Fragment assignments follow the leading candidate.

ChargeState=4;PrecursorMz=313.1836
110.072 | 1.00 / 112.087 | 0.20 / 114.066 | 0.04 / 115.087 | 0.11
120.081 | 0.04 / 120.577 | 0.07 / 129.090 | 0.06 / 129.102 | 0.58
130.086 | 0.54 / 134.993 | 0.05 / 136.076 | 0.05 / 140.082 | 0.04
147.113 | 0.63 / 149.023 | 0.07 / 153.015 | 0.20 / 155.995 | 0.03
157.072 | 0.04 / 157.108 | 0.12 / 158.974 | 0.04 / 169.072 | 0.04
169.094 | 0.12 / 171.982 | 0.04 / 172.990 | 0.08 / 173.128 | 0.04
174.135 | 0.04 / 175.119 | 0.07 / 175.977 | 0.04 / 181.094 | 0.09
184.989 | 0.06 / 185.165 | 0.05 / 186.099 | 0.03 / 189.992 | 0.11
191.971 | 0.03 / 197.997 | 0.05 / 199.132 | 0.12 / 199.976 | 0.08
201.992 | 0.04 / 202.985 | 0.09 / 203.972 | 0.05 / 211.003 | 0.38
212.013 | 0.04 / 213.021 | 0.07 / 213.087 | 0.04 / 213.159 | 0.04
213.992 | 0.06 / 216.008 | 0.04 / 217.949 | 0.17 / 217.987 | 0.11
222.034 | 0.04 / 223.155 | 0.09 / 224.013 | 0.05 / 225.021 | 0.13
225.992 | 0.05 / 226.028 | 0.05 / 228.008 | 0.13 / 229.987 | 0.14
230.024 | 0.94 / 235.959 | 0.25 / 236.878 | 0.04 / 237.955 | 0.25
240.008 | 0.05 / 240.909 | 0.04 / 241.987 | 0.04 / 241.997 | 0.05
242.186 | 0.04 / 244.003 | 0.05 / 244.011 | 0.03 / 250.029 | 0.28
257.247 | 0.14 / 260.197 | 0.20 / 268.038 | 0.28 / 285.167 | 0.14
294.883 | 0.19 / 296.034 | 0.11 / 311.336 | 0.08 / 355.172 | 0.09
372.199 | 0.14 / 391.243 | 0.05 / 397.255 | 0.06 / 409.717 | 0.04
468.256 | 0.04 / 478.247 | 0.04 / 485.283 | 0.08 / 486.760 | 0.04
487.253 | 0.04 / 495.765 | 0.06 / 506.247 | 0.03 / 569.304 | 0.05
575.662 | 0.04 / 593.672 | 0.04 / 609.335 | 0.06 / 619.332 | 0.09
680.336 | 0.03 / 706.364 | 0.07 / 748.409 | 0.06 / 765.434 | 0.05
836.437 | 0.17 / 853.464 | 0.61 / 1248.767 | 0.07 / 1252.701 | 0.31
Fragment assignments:
imm(H): 110.07
imm(R-NH3): 112.09
y1-H2O: 129.10
y1-NH3: 130.09
y1: 147.11
y3++: 199.13
y2-H2O: 242.19
y2: 260.20
b2: 285.17
b3-NH3: 355.17
b3: 372.20
y3: 397.26
b4-NH3: 468.26
b4: 485.28
b8-H2O++: 486.76
b8-NH3++: 487.25
b8++: 495.77
int. RPDH: 506.25
y5: 609.34
y6-NH3: 748.41
y6: 765.43
b7-NH3: 836.44
b7: 853.46
Possible identities:
1. RQSLRPDHIK (confidence 0.99)
Molecular formula: C53H92N20O15
Precursor mass error: +0.2 ppm
Observed mass: 1248.705 Da
Residues the ladder does not order: R1-Q2, P6-D7

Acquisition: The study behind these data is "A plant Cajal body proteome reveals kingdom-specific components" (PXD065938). The analysed material came from Nicotiana benthamiana. Protease for the digest: trypsin. Processing: isotope clusters collapsed and converted to charge 1; other peaks left as measured.